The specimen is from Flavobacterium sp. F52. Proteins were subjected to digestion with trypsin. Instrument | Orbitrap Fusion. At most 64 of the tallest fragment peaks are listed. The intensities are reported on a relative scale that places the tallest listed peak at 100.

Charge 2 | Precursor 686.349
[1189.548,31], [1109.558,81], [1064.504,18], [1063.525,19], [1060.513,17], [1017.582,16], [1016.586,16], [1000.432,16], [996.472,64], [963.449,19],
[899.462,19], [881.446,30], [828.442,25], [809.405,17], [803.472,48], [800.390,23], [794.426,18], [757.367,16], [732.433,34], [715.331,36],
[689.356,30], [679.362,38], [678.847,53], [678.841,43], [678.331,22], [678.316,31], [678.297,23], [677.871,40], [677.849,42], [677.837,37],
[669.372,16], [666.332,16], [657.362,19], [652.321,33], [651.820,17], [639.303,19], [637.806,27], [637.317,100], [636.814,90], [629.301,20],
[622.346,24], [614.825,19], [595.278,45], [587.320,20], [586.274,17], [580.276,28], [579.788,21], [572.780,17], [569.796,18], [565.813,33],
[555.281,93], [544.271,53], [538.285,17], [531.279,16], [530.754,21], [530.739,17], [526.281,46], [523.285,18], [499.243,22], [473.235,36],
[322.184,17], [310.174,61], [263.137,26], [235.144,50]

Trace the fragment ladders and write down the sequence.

The neutral mass calculated from the precursor m/z 686.349 and charge 2+ is 1370.683 Da.

Stepping through the y ions from the C-terminus, beginning from water plus a proton (19.018):
y2 310.174: +291.156 = maybe K + Y; order not shown
y3 473.235: +163.061 = Y
y4 544.271: +71.036 = A
y5 657.362: +113.091 = L/I
y6 794.426: +137.064 = H
y7 881.446: +87.020 = S
y8 996.472: +115.026 = D
y9 1109.558: +113.086 = L/I
Going from the last y ion to the whole peptide (MH+): 262.13 = maybe V + Y; order not shown

b ladder as read from the N-terminus, with a proton (1.007) as the base:
b2 263.137: +262.130 = maybe V + Y; order not shown
b? 715.331: +452.194 = a stretch that the mass alone does not identify
b? 899.462: +184.131 = maybe A + L/I; order not shown
Last b ion to MH+ minus water: 454.22 = a stretch that the mass alone does not identify

The steps fix (262.130 Da)LDSHLAY(291.156 Da), where a mass stands for residues that they leave open. Each L may be isoleucine.

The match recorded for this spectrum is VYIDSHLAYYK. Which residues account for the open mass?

The gap of 262.130 is VY, calculated 262.132.
The gap of 291.156 is YK, calculated 291.158.
The peptide's calculated mass is 1370.687 Da.

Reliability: near certain, 99%
Peak assignments: 637.32: y10^2+ iso1; 555.28: y9^2+; 636.81: y10^2+; 1109.56: y9; 996.47: y8; 310.17: y2; 544.27: y4; 235.14: a2; 677.84: parent-17^2+; 473.24: y3; 715.33: b6; 881.45: y7; 263.14: b2; 899.46: b8; 657.36: y5; 794.43: y6; 322.18: int HLA